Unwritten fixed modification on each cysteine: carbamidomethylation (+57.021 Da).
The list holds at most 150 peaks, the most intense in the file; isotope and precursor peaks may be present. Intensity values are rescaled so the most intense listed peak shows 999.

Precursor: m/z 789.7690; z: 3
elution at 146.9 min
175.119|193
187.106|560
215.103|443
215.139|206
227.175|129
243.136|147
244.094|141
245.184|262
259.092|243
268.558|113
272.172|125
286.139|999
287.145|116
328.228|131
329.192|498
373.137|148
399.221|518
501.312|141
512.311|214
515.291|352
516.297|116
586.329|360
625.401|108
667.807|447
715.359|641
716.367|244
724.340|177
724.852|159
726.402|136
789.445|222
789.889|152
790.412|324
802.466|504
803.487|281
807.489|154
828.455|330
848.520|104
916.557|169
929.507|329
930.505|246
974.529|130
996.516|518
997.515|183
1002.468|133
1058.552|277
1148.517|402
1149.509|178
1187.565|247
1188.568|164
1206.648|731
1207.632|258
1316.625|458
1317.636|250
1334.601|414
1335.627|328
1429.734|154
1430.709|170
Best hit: DVALILTVLLEEETLEASVGPR, 0.99
Modifications: none
Chemical formula: C105H179N25O36
Theoretical neutral mass: 2366.2945 Da
Precursor error: -3.9 ppm
Matched intensity: 51%
Backbone bonds with an ion: 15 of 21
Precursor neutral mass: 2366.285 Da
Residues whose order the peaks leave open: D1-V2, T7-L9, L15-E16, S18-V19
Peak identities: 175.119 (y1), 187.106 (a2), 215.103 (b2), 215.139 (int LT), 227.175 (int LI), 243.136 (int LE), 259.092 (int EE), 272.172 (y2), 286.139 (b3), 287.145 (b3 13C), 329.192 (y3), 399.221 (b4), 512.311 (b5), 515.291 (y5), 516.297 (y5 13C), 586.329 (y6), 625.401 (b6), 715.359 (y13^2+), 807.489 (b8-H2O), 828.455 (y8), 929.507 (y9), 930.505 (y9 13C), 1058.552 (y10), 1316.625 (y12), 1317.636 (y12 13C), 1429.734 (y13)

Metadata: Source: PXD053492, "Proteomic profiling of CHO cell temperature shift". The sample is from Cricetulus griseus. Sample conditions: strain: CHO-K1 (monoclonal antibody producing); material: cells; medium: SFM-II; treatment: temperature shift to 31 °C. Proteins were subjected to digestion with trypsin. The fragmentation method was HCD, and the measurements were made on Orbitrap Eclipse.